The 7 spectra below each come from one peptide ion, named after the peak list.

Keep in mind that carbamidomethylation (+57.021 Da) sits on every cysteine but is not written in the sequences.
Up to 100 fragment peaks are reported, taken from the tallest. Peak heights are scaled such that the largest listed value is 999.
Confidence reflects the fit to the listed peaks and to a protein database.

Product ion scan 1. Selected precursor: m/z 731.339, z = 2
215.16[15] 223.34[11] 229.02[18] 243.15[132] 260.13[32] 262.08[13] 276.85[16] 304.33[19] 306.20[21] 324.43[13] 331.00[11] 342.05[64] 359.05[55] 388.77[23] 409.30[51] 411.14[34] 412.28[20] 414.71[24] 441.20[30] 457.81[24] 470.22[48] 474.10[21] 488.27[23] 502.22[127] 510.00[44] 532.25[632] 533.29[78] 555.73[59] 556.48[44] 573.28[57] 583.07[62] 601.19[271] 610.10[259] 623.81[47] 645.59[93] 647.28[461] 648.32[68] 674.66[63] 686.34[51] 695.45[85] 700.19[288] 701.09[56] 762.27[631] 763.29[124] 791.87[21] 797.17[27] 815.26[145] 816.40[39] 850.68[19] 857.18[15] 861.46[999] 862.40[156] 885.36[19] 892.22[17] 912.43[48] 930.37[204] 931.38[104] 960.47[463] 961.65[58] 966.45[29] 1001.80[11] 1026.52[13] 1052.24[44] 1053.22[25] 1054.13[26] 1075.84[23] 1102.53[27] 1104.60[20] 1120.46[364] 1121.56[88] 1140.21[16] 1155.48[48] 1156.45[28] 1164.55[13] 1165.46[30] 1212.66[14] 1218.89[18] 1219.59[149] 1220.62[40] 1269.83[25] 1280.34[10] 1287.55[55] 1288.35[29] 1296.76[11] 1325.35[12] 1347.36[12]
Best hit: IEVCVVDDPMER
P(correct): 99%
Runners-up: -
Ions assigned:
- 215.16: a2
- 243.15: b2
- 342.05: b3
- 502.22: b4
- 532.25: y4
- 533.29: y4 13C
- 573.28: a5
- 601.19: b5
- 610.10: y10 2+
- 647.28: y5
- 648.32: y5 13C
- 700.19: b6
- 701.09: b6 13C
- 762.27: y6
- 763.29: y6 13C
- 815.26: b7
- 816.40: b7 13C
- 861.46: y7
- 862.40: y7 13C
- 912.43: b8-H2O
- 930.37: b8
- 931.38: b8 13C
- 960.47: y8
- 961.65: y8 13C
- 1102.53: y9-H2O
- 1120.46: y9
- 1121.56: y9 13C
- 1219.59: y10
- 1220.62: y10 13C
- 1287.55: b11
- 1288.35: b11 13C

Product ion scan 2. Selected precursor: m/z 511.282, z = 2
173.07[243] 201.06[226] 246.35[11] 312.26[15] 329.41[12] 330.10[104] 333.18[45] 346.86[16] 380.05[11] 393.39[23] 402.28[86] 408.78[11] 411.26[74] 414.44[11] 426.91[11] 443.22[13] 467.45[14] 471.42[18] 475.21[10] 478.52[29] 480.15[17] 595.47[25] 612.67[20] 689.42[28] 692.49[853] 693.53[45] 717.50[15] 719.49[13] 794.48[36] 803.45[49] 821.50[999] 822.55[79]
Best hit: SIEPVYSVK
P(correct): 99%
Runners-up: -
Ions assigned:
- 173.07: a2
- 201.06: b2
- 330.10: b3
- 333.18: y3
- 402.28: y7-H2O 2+
- 411.26: y7 2+
- 478.52: y4-H2O
- 595.47: y5
- 689.42: b6
- 692.49: y6
- 693.53: y6 13C
- 803.45: y7-H2O
- 821.50: y7
- 822.55: y7 13C

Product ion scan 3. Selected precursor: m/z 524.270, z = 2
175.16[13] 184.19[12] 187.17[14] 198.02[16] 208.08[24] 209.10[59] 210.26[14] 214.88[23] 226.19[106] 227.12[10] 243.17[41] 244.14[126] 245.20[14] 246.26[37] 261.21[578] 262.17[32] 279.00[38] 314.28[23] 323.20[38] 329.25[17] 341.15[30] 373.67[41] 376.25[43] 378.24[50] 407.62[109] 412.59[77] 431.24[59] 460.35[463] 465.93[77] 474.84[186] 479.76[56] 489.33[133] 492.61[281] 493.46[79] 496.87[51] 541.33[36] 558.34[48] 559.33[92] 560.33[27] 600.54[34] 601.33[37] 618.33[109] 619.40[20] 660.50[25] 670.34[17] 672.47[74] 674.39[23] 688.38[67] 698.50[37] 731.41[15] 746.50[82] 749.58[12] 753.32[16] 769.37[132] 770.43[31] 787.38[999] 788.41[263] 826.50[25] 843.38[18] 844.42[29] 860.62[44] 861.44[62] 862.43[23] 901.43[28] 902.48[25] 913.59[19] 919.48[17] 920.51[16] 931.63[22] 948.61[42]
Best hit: VSDKEIDNK
P(correct): 99%
Runners-up: -
Ions assigned:
- 187.17: b2
- 243.17: y2-H2O
- 244.14: y2-NH3
- 261.21: y2
- 376.25: y3
- 431.24: y7 2+
- 474.84: y8 2+
- 489.33: y4
- 541.33: b5-H2O
- 559.33: b5
- 560.33: b5 13C
- 601.33: y5-NH3
- 618.33: y5
- 619.40: y5 13C
- 672.47: b6
- 746.50: y6
- 769.37: b7-H2O
- 787.38: b7
- 788.41: b7 13C
- 844.42: y7-NH3
- 861.44: y7
- 862.43: y7 13C
- 901.43: b8
- 948.61: y8

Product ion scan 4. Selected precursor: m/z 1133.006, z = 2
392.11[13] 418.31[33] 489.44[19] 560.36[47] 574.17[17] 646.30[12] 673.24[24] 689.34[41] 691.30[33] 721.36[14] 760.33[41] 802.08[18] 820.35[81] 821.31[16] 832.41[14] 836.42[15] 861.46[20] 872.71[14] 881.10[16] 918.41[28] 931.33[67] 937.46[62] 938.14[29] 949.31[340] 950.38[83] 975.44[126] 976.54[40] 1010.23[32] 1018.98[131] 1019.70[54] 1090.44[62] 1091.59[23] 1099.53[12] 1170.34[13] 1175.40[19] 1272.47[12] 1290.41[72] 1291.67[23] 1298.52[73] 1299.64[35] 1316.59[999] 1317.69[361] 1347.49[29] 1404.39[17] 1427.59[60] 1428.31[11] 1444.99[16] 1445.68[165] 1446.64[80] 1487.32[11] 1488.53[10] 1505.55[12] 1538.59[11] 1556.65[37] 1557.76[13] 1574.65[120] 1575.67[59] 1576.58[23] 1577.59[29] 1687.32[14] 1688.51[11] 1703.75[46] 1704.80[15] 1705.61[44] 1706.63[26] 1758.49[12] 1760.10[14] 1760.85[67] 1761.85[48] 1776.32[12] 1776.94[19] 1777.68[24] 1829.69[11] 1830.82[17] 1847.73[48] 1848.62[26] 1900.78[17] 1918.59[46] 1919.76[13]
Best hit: VEYLGEEEPEDGGTAEAAAEAK
P(correct): 99%
Runners-up: -
Ions assigned:
- 418.31: y4
- 560.36: y6
- 673.24: b6-H2O
- 689.34: y7
- 691.30: b6
- 760.33: y8
- 820.35: b7
- 821.31: b7 13C
- 918.41: y10
- 931.33: b8-H2O
- 937.46: y19 2+
- 949.31: b8
- 950.38: b8 13C
- 975.44: y11
- 976.54: y11 13C
- 1018.98: y20 2+
- 1090.44: y12
- 1091.59: y12 13C
- 1290.41: b11
- 1298.52: y14-H2O
- 1316.59: y14
- 1317.69: y14 13C
- 1347.49: b12
- 1427.59: y15-H2O
- 1445.68: y15
- 1446.64: y15 13C
- 1556.65: y16-H2O
- 1557.76: y16-H2O 13C
- 1574.65: y16
- 1575.67: y16 13C
- 1703.75: y17
- 1704.80: y17 13C
- 1705.61: b16
- 1706.63: b16 13C
- 1760.85: y18
- 1761.85: y18 13C
- 1847.73: b18
- 1848.62: b18 13C

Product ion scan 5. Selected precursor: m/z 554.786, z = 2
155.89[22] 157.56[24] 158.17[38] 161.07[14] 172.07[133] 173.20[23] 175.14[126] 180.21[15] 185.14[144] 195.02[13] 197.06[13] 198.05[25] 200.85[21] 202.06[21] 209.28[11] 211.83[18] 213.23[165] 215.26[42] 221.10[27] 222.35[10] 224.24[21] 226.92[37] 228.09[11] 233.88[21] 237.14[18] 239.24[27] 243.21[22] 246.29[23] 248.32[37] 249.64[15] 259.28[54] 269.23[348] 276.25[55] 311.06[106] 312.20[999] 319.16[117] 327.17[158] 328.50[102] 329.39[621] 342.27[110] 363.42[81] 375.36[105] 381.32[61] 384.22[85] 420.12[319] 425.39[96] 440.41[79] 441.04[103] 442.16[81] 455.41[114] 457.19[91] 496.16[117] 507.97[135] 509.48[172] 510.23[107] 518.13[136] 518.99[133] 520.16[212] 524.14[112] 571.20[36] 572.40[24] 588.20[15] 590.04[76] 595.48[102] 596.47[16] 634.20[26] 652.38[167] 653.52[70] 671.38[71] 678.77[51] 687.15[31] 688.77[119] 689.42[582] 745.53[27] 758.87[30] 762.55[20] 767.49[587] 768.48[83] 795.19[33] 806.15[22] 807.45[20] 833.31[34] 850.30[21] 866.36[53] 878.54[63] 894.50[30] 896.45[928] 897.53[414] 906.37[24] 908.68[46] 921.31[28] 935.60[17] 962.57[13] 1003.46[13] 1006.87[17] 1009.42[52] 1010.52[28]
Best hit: VLEDGGYVTR
P(correct): 99%
Runners-up: -
Ions assigned:
- 158.17: y1-NH3
- 175.14: y1
- 185.14: a2
- 213.23: b2
- 259.28: y2-NH3
- 276.25: y2
- 327.17: y6 2+
- 342.27: b3
- 375.36: y3
- 384.22: y7 2+
- 457.19: b4
- 595.48: y5
- 596.47: y5 13C
- 652.38: y6
- 653.52: y6 13C
- 767.49: y7
- 768.48: y7 13C
- 878.54: y8-H2O
- 896.45: y8
- 897.53: y8 13C

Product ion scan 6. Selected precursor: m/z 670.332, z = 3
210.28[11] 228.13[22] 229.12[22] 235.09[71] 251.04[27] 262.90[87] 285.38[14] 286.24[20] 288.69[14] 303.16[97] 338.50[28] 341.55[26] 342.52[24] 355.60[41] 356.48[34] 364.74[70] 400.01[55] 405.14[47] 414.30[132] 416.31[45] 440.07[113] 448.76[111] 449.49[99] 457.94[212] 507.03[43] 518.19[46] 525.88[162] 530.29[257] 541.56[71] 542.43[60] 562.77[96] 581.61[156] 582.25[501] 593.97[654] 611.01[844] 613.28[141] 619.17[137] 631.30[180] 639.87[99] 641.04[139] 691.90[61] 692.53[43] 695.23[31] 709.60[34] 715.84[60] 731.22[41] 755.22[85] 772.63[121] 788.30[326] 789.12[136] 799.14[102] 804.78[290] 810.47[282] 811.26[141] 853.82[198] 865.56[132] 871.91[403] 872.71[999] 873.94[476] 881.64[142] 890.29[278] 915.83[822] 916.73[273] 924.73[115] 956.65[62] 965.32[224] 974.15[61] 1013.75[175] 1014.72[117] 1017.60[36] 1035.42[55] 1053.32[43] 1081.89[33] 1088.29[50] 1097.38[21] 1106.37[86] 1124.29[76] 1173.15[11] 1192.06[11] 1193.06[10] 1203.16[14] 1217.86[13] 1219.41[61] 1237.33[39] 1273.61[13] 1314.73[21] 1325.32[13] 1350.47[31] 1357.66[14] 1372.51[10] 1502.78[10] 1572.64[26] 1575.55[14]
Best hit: DFSDTETASVALIENLQR
P(correct): 90%
Runners-up: -
Ions assigned:
- 235.09: a2
- 262.90: b2
- 286.24: y2-NH3
- 303.16: y2
- 416.31: y3
- 518.19: b10-H2O 2+
- 530.29: y4
- 562.77: b11 2+
- 619.17: b12 2+
- 695.23: b6
- 772.63: y6
- 788.30: b15-H2O 2+
- 853.82: b16 2+
- 956.65: y8
- 1035.42: b10-H2O
- 1053.32: b10
- 1106.37: b11-H2O
- 1124.29: b11
- 1314.73: y12
- 1350.47: b13

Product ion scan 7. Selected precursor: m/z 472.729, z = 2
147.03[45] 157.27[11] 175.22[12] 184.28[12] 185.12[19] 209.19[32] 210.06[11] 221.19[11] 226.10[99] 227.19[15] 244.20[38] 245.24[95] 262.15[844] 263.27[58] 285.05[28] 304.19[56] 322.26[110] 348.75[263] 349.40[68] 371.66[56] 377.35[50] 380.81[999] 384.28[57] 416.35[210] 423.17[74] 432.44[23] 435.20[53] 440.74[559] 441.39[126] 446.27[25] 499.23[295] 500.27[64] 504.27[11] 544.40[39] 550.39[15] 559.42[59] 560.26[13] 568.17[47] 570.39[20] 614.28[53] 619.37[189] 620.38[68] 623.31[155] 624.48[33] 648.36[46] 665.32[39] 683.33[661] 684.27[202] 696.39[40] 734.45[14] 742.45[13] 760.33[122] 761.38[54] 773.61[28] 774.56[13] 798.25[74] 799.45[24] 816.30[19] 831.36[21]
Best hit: LAHM(+15.99)VDDK
P(correct): 99%
Runners-up: -
Ions assigned:
- 147.03: y1
- 185.12: b2
- 226.10: b4-H2O 2+
- 244.20: y2-H2O
- 262.15: y2
- 304.19: b3-H2O
- 322.26: b3
- 380.81: y6 2+
- 416.35: y7 2+
- 568.17: b5
- 623.31: y5
- 624.48: y5 13C
- 665.32: b6-H2O
- 683.33: b6
- 684.27: b6 13C
- 760.33: y6
- 761.38: y6 13C
- 798.25: b7
- 799.45: b7 13C
- 831.36: y7

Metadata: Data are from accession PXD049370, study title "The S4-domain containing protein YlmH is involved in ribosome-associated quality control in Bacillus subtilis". Species of origin: Bacillus subtilis subsp. subtilis str. 168. The study looks for new ribosome rescue factors in Bacillus subtilis and identifies YlmH as a ribosome-associated quality control factor. Proteomics of anti-FLAG pull-downs (YlmH-FLAG, other tagged proteins and an untagged control) confirmed that YlmH co-purifies with 50S ribosomal subunit proteins. Protein cleavage by trypsin. The peptides were measured on Q Exactive Plus. Fragment m/z values are accurate only to about 0.5.